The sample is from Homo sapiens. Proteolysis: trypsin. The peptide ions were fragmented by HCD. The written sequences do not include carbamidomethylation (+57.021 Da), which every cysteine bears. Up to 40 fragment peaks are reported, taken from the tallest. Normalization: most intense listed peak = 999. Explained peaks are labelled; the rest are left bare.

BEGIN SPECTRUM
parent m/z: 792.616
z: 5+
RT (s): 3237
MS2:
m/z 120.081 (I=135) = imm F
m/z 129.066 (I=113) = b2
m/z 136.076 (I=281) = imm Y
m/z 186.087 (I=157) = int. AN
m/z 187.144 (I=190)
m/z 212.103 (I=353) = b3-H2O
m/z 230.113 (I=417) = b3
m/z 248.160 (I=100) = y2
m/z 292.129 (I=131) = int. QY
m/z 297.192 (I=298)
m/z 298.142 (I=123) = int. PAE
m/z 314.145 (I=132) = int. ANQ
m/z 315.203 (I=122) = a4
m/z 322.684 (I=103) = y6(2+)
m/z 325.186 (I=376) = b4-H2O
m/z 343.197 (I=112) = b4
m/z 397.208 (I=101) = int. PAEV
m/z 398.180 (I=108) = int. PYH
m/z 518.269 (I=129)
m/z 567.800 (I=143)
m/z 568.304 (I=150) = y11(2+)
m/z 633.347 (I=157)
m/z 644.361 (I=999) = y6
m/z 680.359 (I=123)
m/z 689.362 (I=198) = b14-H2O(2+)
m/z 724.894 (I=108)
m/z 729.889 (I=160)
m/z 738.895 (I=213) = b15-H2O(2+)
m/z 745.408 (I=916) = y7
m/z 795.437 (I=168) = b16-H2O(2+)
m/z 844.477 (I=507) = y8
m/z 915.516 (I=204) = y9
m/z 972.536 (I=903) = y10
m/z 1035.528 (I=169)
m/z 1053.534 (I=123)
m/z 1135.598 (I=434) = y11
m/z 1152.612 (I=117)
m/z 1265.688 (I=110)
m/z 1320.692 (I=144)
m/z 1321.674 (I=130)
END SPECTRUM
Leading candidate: GATIPYHPSLSLGTVLLSANQGFSVQGQYGAVTPAEVTK, 90%
Mods: none
Calculated monoisotopic mass: 3958.0476 Da
Explained intensity: 78%
Source protein: Poly(rC)-binding protein 4 (PCBP4, P57723)
Residues: 177-215
Organism: Homo sapiens
Residues the ladder does not order: G1-A2, P5-Q28, P34-V37, T38-K39